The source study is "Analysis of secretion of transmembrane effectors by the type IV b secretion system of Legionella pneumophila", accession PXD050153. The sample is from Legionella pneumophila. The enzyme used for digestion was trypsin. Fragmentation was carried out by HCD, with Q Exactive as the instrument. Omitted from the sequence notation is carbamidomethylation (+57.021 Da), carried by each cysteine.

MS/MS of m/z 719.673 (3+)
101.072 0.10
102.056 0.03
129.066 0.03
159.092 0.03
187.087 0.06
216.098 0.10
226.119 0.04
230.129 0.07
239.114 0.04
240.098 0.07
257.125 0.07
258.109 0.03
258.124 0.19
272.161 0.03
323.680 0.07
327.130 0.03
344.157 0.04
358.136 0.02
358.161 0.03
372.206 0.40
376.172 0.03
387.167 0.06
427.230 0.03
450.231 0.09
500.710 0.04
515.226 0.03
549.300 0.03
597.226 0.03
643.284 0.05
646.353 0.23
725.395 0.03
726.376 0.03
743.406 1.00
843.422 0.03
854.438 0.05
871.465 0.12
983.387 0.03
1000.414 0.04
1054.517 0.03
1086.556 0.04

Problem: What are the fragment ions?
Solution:
- y4, 450.231
- y5, 549.300
- y6, 646.353
- y6^2, 323.680
- y7, 743.406
- y7^2, 372.206
- y8, 871.465
- y10, 1086.556
- b2, 258.124
- b3, 387.167
- b4, 515.226
- b5, 643.284
- b8, 1000.414
- y7-18, 725.395
- y7-17, 726.376
- y8-17, 854.438
- y8-18^2, 427.230
- b8-17, 983.387
- a2, 230.129
- SQ internal, 216.098
- QP internal, 226.119
- EQ-18 internal, 240.098
- QQ internal, 257.125
- EQ internal, 258.109
- SQQ internal, 344.157
- NNE internal, 358.136
- immonium Q, 101.072
- immonium E, 102.056
- immonium W, 159.092

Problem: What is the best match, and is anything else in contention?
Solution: AWEQQNNEASQQPPVSTSR
Confidence: near certain, 99%

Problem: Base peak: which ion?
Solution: m/z 743.406 corresponds to y7, i.e. the last 7 residues (PPVSTSR), charge 1+.

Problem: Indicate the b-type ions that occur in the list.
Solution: b2, b3, b4, b5 and b8.